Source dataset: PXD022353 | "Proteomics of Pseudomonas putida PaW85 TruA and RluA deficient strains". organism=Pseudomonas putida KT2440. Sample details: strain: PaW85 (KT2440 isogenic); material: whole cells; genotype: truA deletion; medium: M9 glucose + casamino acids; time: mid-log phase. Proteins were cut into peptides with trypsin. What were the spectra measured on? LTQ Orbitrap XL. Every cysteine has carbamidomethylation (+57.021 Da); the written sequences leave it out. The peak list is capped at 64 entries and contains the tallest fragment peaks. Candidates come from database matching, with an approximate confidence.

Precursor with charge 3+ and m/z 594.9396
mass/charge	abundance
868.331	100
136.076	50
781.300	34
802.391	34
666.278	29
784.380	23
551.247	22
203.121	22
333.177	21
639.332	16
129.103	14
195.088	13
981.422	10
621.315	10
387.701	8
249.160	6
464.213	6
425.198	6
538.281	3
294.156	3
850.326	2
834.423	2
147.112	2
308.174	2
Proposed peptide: MVGHITYLSDDSMGEK
Match confidence: 0.99
Other possibilities: none
Mods: none
Error: +0.3 ppm
Backbone bonds with an ion: 11 of 15
Protein match: Homoserine O-succinyltransferase (metXS, Q88CT3)
Stretches of unproven order: M1-H4, G14-E15
Annotation: 147.112 = y1; 333.177 = y3; 464.213 = y4; 551.247 = y5; 666.278 = y6; 781.300 = y7; 868.331 = y8; 981.422 = y9; 425.198 = b4; 538.281 = b5; 639.332 = b6; 802.391 = b7; 129.103 = y1-H2O; 850.326 = y8-H2O; 621.315 = b6-H2O; 784.380 = b7-H2O; 203.121 = a2; 195.088 = int(GH); 294.156 = int(VGH); 308.174 = int(GHI); 136.076 = Imm-Y